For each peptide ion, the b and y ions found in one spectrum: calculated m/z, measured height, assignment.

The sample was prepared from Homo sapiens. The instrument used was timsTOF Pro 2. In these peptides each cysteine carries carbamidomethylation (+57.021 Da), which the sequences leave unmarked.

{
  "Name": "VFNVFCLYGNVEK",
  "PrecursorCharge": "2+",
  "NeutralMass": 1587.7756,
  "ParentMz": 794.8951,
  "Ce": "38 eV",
  "peak_mz": [247.144, 276.155, 361.187, 375.224, 460.255, 489.267, 546.288, 607.324, 709.352, 767.354, 822.436, 982.466, 1129.535, 1214.566, 1228.603, 1342.646, 1489.714],
  "rel_int": [186, 273, 1000, 55, 716, 60, 967, 394, 279, 120, 66, 268, 885, 55, 279, 120, 60],
  "annotation": ["b2", "y2", "b3", "y3", "b4", "y4", "y5", "b5", "y6", "b6", "y7", "y8", "y9", "b10", "y10", "y11", "y12"]
}

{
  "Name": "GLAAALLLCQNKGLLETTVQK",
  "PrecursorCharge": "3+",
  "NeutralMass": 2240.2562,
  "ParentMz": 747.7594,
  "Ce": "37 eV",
  "peak_mz": [242.150, 275.171, 313.187, 374.240, 384.224, 475.287, 497.308, 558.835, 576.335, 610.392, 627.355, 679.886, 705.378, 723.476, 759.901, 816.443, 818.462, 872.985, 883.507, 929.527, 931.546, 965.046, 988.567, 1000.564, 1011.566, 1036.083, 1116.662, 1230.705, 1253.703, 1310.725, 1358.764, 1518.794, 1631.879],
  "rel_int": [807, 295, 591, 386, 864, 330, 648, 284, 125, 489, 148, 352, 511, 386, 455, 261, 455, 250, 114, 1000, 648, 477, 227, 761, 341, 420, 273, 670, 136, 284, 227, 114, 250],
  "annotation": ["b3", "y2", "b4", "y3", "b5", "y4", "b6", "y10++", "y5", "b7", "b12++", "y12++", "y6", "b8", "y13++", "y14++", "y7", "y15++", "b9", "y16++", "y8", "y17++", "y9", "y18++", "b10", "y19++", "y10", "y11", "b12", "b13", "y12", "y13", "y14"]
}

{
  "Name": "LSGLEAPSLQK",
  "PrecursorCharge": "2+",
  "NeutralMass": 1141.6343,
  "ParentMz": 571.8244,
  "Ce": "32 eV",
  "peak_mz": [258.145, 388.255, 572.340, 668.361, 755.393, 772.420, 885.504, 942.525, 1029.557],
  "rel_int": [175, 982, 1000, 895, 228, 368, 719, 211, 982],
  "annotation": ["b3", "y3", "y5", "b7", "b8", "y7", "y8", "y9", "y10"]
}

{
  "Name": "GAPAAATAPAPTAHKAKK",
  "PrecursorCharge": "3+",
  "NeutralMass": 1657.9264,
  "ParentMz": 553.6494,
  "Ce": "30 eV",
  "peak_mz": [226.119, 297.156, 306.203, 346.245, 368.193, 392.245, 439.230, 440.772, 474.340, 476.290, 524.817, 560.335, 593.304, 610.859, 611.315, 611.399, 646.378, 681.896, 682.436, 717.415, 765.941, 783.484, 880.536, 951.573, 1048.626, 1119.663, 1220.711],
  "rel_int": [547, 142, 243, 351, 311, 567, 406, 716, 446, 547, 1000, 459, 277, 459, 615, 574, 547, 365, 412, 291, 459, 338, 419, 182, 446, 419, 74],
  "annotation": ["b3", "b4", "y5++", "y3", "b5", "y7++", "b6", "y8++", "y4", "y9++", "y10++", "y11++", "b14++", "y12++", "b8", "y5", "y13++", "y14++", "y6", "y15++", "y16++", "y7", "y8", "y9", "y10", "y11", "y12"]
}

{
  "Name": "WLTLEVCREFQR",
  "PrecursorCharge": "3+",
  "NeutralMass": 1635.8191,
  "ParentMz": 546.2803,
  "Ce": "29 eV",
  "peak_mz": [450.246, 497.748, 562.269, 618.811, 669.335, 725.877],
  "rel_int": [106, 266, 319, 1000, 958, 819],
  "annotation": ["y3", "y7++", "y8++", "y9++", "y10++", "y11++"]
}

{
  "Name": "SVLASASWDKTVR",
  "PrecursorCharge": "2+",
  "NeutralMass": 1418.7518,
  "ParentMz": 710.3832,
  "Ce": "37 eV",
  "peak_mz": [300.192, 371.229, 375.235, 458.261, 503.330, 529.298, 618.357, 804.436, 891.468, 962.505, 1049.537, 1120.575, 1146.579, 1233.659],
  "rel_int": [180, 164, 344, 459, 672, 164, 164, 1000, 377, 426, 787, 623, 164, 180],
  "annotation": ["b3", "b4", "y3", "b5", "y4", "b6", "y5", "y6", "y7", "y8", "y9", "y10", "b11", "y11"]
}

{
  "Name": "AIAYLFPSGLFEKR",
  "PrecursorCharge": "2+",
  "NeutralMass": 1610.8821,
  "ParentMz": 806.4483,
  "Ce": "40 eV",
  "peak_mz": [256.166, 303.214, 419.229, 933.515, 1080.584, 1193.668, 1356.731, 1427.768],
  "rel_int": [537, 585, 268, 1000, 878, 659, 244, 659],
  "annotation": ["b3", "y2", "b4", "y8", "y9", "y10", "y11", "y12"]
}